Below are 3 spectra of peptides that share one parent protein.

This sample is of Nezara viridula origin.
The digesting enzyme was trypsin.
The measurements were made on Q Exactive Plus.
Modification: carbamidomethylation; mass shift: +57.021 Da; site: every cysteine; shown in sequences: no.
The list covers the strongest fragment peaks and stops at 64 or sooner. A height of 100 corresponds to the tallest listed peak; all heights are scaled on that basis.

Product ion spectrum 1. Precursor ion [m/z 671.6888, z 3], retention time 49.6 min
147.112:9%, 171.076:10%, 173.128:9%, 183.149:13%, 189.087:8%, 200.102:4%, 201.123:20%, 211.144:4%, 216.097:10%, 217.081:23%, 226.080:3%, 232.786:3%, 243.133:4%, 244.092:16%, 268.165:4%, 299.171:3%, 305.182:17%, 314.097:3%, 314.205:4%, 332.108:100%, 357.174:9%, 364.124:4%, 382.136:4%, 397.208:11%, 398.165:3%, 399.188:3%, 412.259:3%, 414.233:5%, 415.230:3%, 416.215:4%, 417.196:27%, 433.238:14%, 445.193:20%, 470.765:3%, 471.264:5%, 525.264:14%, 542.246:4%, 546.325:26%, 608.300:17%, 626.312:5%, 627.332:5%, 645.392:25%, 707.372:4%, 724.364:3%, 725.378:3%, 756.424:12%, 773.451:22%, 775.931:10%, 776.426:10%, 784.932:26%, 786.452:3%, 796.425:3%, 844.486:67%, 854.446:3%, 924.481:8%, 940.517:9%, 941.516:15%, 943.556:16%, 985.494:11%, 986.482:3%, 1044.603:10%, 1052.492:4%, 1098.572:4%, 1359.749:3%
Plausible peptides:
* TDDIPLGEQTVAQVLQSAK (prob. 99%)
Fragment annotation: 147.112 (y1) | 305.182 (y3) | 433.238 (y4) | 546.325 (y5) | 645.392 (y6) | 773.451 (y7) | 844.486 (y8) | 943.556 (y9) | 1044.603 (y10) | 784.932 (y15++) | 217.081 (b2) | 332.108 (b3) | 445.193 (b4) | 542.246 (b5) | 201.123 (y2-NH3) | 415.230 (y4-H2O) | 416.215 (y4-NH3) | 756.424 (y7-NH3) | 414.233 (y8-NH3++) | 775.931 (y15-H2O++) | 776.426 (y15-NH3++) | 314.097 (b3-H2O) | 1052.492 (b10-H2O) | 189.087 (a2) | 417.196 (a4) | 183.149 (internal IP-CO) | 200.102 (internal AQ) | 211.144 (internal IP) | 216.097 (internal QS) | 268.165 (internal PLG) | 299.171 (internal VAQ) | 397.208 (internal PLGE) | 525.264 (internal PLGEQ) | 626.312 (internal PLGEQT)

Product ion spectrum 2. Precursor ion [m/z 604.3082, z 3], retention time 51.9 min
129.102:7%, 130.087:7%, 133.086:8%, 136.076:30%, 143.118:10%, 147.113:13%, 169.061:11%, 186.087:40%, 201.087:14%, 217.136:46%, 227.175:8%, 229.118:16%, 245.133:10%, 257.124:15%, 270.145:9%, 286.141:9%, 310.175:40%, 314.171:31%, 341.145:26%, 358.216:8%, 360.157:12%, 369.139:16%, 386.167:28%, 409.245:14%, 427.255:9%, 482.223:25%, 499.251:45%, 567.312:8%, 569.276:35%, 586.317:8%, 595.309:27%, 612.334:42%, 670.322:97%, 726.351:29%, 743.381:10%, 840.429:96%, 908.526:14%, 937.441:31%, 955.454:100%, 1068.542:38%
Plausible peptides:
* ANAEIIMLDGLTCVYK (prob. 99%)
Fragment annotation: 147.113 (y1) | 310.175 (y2) | 409.245 (y3) | 569.276 (y4) | 670.322 (y5) | 840.429 (y7) | 955.454 (y8) | 1068.542 (y9) | 186.087 (b2) | 257.124 (b3) | 386.167 (b4) | 499.251 (b5) | 612.334 (b6) | 743.381 (b7) | 129.102 (y1-H2O) | 130.087 (y1-NH3) | 937.441 (y8-H2O) | 169.061 (b2-NH3) | 369.139 (b4-NH3) | 482.223 (b5-NH3) | 595.309 (b6-NH3) | 726.351 (b7-NH3) | 201.087 (internal AE) | 217.136 (internal IM-CO) | 227.175 (internal II) | 229.118 (internal LD) | 245.133 (internal IM) | 286.141 (internal LDG) | 314.171 (internal AEI) | 358.216 (internal IIM) | 360.157 (internal MLD) | 427.255 (internal AEII) | 136.076 (Imm-Y)

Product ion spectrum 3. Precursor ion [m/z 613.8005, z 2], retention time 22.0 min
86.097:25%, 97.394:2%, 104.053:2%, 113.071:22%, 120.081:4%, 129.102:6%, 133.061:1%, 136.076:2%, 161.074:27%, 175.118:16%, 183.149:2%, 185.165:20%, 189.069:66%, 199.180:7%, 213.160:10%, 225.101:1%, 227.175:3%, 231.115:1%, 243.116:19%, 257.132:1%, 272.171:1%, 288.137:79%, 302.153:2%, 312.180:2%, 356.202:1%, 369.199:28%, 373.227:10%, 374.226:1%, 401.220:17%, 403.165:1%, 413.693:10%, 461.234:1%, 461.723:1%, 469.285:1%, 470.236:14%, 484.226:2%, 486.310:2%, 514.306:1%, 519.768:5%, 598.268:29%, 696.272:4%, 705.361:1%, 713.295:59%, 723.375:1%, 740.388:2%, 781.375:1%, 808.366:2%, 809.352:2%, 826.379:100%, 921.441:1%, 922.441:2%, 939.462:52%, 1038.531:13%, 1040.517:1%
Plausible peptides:
* GMVILDNDGHR (prob. 99%)
Fragment annotation: 175.118 (y1) | 312.180 (y2) | 369.199 (y3) | 484.226 (y4) | 598.268 (y5) | 713.295 (y6) | 826.379 (y7) | 413.693 (y7++) | 939.462 (y8) | 470.236 (y8++) | 1038.531 (y9) | 519.768 (y9++) | 189.069 (b2) | 288.137 (b3) | 401.220 (b4) | 514.306 (b5) | 696.272 (y6-NH3) | 808.366 (y7-H2O) | 809.352 (y7-NH3) | 922.441 (y8-NH3) | 461.234 (y8-H2O++) | 461.723 (y8-NH3++) | 161.074 (a2) | 373.227 (a4) | 486.310 (a5) | 185.165 (internal VI-CO) | 199.180 (internal IL-CO) | 213.160 (internal VI) | 227.175 (internal IL) | 231.115 (internal MV) | 86.097 (Imm-L/I) | 104.053 (Imm-M)

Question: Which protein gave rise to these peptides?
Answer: Coatomer subunit zeta (NEZAVI_LOCUS10628, A0A9P0HFU0).

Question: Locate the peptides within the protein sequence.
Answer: GMVILDNDGHR (15-25), ANAEIIMLDGLTCVYK (56-71), TDDIPLGEQTVAQVLQSAK (151-169).

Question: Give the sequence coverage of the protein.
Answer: 26% of the protein: 46 of 178 residues.